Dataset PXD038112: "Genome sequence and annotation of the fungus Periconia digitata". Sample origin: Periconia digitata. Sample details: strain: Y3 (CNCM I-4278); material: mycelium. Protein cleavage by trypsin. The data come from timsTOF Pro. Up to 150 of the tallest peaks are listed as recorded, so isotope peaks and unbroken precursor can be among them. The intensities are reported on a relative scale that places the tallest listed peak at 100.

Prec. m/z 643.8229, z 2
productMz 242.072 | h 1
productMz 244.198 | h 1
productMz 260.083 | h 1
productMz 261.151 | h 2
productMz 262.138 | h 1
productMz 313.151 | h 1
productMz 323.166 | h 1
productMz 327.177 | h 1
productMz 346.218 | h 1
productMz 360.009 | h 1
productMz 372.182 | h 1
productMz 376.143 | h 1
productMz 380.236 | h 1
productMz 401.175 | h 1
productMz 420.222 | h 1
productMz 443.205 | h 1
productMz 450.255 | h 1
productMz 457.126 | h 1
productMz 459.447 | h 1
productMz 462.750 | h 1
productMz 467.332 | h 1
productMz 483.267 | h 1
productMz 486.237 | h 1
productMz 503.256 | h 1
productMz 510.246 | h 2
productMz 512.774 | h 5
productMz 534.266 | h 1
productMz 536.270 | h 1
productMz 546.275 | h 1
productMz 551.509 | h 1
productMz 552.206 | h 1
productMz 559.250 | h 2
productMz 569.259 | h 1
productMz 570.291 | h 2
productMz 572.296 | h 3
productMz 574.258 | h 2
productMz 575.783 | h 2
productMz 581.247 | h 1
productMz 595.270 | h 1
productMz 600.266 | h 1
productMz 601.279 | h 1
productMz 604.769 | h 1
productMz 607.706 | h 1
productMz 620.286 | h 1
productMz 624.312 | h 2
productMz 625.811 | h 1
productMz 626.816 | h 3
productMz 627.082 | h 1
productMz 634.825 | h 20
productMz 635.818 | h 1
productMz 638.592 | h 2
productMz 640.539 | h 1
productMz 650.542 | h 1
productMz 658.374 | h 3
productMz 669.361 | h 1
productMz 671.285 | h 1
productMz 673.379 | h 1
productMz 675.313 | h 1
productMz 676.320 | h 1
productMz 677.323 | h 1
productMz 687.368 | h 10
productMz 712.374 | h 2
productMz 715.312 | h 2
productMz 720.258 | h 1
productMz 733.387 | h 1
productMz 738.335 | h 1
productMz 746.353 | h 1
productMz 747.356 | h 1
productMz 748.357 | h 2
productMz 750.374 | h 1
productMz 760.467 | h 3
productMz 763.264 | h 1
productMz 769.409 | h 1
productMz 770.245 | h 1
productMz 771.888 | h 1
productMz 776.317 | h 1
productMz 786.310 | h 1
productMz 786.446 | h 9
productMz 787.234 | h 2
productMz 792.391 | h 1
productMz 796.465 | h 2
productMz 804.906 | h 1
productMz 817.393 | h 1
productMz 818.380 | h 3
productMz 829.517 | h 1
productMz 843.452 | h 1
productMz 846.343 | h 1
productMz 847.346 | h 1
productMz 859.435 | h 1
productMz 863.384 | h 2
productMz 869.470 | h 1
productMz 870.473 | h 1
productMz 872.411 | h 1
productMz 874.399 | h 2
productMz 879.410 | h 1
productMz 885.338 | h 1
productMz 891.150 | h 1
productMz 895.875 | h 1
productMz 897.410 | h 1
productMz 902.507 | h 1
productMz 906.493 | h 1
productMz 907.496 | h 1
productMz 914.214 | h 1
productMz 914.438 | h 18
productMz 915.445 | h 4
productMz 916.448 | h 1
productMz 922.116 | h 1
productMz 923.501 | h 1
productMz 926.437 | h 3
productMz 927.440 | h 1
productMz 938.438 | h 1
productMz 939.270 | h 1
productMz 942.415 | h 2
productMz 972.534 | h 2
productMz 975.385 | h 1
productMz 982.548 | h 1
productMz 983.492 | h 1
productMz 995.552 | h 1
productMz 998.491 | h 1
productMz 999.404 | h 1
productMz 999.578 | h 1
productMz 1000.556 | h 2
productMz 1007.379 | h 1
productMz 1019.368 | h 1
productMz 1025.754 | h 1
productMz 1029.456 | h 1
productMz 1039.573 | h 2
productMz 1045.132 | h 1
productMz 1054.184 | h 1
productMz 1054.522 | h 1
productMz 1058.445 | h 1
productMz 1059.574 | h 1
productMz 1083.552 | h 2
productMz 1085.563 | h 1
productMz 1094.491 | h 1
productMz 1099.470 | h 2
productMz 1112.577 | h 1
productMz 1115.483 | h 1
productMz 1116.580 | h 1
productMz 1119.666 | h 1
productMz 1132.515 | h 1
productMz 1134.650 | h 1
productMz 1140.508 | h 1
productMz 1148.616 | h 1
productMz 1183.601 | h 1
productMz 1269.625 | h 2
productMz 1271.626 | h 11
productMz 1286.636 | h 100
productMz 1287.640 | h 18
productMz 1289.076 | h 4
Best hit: FDTHVDNIIGR (prob. 0.70)
Assigned peaks: y6 = 687.368, y7 = 786.446, y8 = 923.501, y9++ = 512.774, y10++ = 570.291, b5 = 600.266, b6 = 715.312, b8 = 942.415, y6-H2O = 669.361, y7-NH3 = 769.409, y8-NH3 = 906.493, parent-H2O++ = 634.825, parent = 1286.636, y8-NH3 13C = 907.496, parent 13C = 1287.640